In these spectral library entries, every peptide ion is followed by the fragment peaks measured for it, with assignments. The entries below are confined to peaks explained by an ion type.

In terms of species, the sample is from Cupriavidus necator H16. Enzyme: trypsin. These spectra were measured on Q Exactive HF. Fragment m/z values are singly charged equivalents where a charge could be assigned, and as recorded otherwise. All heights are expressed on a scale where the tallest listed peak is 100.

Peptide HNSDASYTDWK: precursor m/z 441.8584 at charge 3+
- 110.0715;68 immonium H
- 129.1025;27 y1-H2O+
- 130.0865;16 y1-NH3+
- 136.0757;100 immonium Y
- 147.1128;29 y1+
- 159.0778;8 AS internal
- 159.0918;25 immonium W
- 252.1094;17 b2+
- 333.1931;29 y2+
- 454.1658;15 b4+
- 549.2662;13 y4+
Assignment confidence: 0.99

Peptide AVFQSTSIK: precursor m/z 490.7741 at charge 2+
- 101.0714;7 immonium Q
- 120.0810;100 immonium F
- 129.1025;12 y1-H2O+
- 130.0864;8 y1-NH3+
- 143.1180;94 a2+
- 147.1125;12 y1+
- 171.1128;23 b2+
- 260.1965;5 y2+
- 276.1323;7 FQ internal
- 347.2273;6 y3+
- 448.2776;5 y4+
- 535.3102;17 y5+
- 646.3374;5 y6-NH3+
- 663.3633;7 y6+
- 810.4390;17 y7+
Assignment confidence: 0.99

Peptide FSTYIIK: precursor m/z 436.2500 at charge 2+
- 120.0810;100 immonium F
- 129.1024;6 y1-H2O+
- 130.0864;5 y1-NH3+
- 136.0760;8 immonium Y
- 147.1127;8 y1+
- 207.1126;8 a2+
- 217.0975;1 b2-H2O+
- 235.1080;1 b2+
- 237.1237;2 TY-CO internal
- 260.1974;5 y2+
- 265.1183;5 TY internal
- 334.1394;4 STY-H2O internal
- 352.1499;4 STY internal
- 373.2819;2 y3+
- 378.2032;2 TYI internal
- 465.2367;2 STYI internal
- 536.3454;1 y4+
- 637.3945;1 y5+
- 724.4229;3 y6+
Assignment confidence: 0.99

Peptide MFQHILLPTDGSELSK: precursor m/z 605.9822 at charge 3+
- 102.0555;37 immonium E
- 110.0717;83 immonium H
- 120.0814;100 immonium F
- 129.1027;79 y1-H2O+
- 130.0866;38 y1-NH3+
- 147.1131;47 y1+
- 171.1132;55 PT-CO internal
- 199.1073;38 PT internal
- 217.0827;24 TD internal
- 234.1449;47 y2+
- 544.2383;43 b4+
- 620.3227;30 y6+
- 657.3187;52 b5+
- 735.3551;31 y7+
- 770.4108;28 b6+
- 836.4025;30 y8+
- 883.4849;22 b7+
- 933.4485;19 y9+
Assignment confidence: 0.99

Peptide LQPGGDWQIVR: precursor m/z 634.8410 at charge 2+
- 101.0714;5 immonium Q
- 127.0869;12 PG-CO internal
- 155.0819;9 PG internal
- 175.1191;21 y1+
- 212.1021;4 PGG internal
- 214.1558;5 a2+
- 225.1232;16 b2-NH3+
- 242.1494;28 b2+
- 327.1300;9 PGGD internal
- 387.2688;5 y3+
- 641.2638;6 PGGDWQ internal
- 701.4085;21 y5+
- 930.4797;29 y8+
- 1027.5345;100 y9+
Assignment confidence: 0.99